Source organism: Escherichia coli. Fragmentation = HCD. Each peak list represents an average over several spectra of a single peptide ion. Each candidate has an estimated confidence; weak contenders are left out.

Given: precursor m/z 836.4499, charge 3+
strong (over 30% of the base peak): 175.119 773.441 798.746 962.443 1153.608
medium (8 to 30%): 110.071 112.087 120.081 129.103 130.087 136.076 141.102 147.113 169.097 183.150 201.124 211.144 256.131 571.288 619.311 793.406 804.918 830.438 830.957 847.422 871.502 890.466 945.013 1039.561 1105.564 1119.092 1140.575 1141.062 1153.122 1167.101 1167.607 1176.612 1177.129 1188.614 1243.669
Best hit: LPASVELDD(+43.99)LLQAGGIGLLNAVER
Confidence: low
Peaks accounted for: [(175.119, "y1 +R"), (871.502, "y8"), (798.746, "y23^3"), (211.144, "b2 +LP"), (571.288, "y5-NH3"), (890.466, "y17-H2O^2"), (1140.575, "y22-NH3^2"), (1188.614, "y23-H2O^2"), (183.150, "a2"), (830.438, "parent-H2O^3"), (256.131, "internal PAS"), (112.087, "imm(R-NH3)"), (1141.062, "y22-NH3^2 iso1")]